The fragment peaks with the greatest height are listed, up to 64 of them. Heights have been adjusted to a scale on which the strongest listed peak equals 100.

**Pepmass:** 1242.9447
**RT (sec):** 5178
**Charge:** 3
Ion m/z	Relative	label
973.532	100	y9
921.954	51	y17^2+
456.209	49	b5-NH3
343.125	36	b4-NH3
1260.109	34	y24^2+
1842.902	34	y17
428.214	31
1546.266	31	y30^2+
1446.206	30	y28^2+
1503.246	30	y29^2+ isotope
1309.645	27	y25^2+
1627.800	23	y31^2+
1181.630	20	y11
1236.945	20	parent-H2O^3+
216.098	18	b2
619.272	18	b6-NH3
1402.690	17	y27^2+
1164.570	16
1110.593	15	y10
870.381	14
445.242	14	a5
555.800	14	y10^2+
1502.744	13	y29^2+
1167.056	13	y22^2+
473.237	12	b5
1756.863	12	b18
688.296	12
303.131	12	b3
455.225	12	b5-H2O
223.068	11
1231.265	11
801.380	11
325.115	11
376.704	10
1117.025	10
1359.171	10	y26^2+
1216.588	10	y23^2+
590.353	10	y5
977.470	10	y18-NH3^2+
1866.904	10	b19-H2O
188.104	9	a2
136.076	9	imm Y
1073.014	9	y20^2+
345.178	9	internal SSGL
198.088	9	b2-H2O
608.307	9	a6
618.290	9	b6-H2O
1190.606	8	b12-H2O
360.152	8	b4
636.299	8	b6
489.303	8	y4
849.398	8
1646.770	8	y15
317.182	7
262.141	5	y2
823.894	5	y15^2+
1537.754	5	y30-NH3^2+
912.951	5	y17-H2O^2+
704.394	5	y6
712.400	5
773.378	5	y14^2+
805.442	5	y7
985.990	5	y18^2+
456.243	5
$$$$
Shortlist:
  QSSGLYSLSSVVSVTSSSQPVTC(+47.98)NVAHPATNTKVDK - 0.85
Formula: C155H256N44O60S; Calculated mass: 3725.8054 Da; Precursor mass error: +1.8 ppm; Residues the ladder does not order: Q1-S2, T15-S16, P20-V21, C23-V25, P28-A29, K33-V34, D35-K36

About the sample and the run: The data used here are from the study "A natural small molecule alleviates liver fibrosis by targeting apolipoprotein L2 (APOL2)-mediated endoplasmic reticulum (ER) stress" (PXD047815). Source organism: Homo sapiens. Sample conditions: strain: LX-2; material: cell lysate; treatment: TGF-β1. Enzyme used for proteolysis: trypsin. MS/MS on Q Exactive, fragmentation by HCD.